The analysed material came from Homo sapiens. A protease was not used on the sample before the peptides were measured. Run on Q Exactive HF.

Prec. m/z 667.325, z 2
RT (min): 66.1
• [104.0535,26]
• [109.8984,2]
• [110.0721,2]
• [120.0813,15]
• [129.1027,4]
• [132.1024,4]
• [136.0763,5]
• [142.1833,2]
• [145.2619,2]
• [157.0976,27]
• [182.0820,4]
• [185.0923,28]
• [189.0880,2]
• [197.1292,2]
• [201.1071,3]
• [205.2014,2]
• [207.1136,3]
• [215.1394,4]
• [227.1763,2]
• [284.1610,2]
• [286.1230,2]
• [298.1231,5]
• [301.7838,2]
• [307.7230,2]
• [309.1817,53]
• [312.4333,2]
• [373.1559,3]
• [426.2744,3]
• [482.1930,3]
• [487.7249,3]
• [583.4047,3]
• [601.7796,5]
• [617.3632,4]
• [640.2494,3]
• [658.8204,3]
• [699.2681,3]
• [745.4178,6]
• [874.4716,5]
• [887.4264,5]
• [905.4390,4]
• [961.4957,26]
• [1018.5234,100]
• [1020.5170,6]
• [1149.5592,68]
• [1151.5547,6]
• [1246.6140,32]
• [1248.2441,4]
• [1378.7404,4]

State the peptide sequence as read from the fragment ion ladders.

The neutral mass calculated from the precursor m/z 667.325 and charge 2+ is 1332.635 Da.

y series, C-terminal end first, starting from the mass of water plus a proton (19.018):
y1 132.1024: +113.0846 = L/I
y(n) 617.3632: +485.2608 = a stretch of undetermined residues
y(n) 745.4178: +128.0546 = Q
y(n) 874.4716: +129.0538 = E
y(n) 961.4957: +87.0241 = S
y(n) 1018.5234: +57.0277 = G
y(n) 1149.5592: +131.0358 = M
y(n) 1246.6140: +97.0548 = P
Last y -> MH+ (whole peptide): 87.03 = S

b ladder (N-terminus first), start = proton (1.007):
b2 185.0923: +184.0850 = a gap that could be P + S
b4 373.1559: +188.0636 = a gap that could be G + M, or S + T

Partial sequence: SPMGSEQ<485.2608>L. L = Leu or Ile.

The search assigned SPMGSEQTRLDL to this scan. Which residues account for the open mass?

The gap of 485.2608 is TRLD, calculated 485.260.
Whole peptide: calculated 1332.634 Da, measured 1332.635.

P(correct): 99%
Peaks accounted for: y9 = 1018.5234; y10 = 1149.5592; y11 = 1246.6140; b2 = 185.0923; a2 = 157.0976; imm. M = 104.0535; y8 = 961.4957; y6 = 745.4178; b11++ = 601.7796; y7 = 874.4716; b3-H2O = 298.1231; y5 = 617.3632; y1 = 132.1024; b9++ = 487.7249; precursor-NH3++ = 658.8204; b4 = 373.1559; PMG internal = 286.1230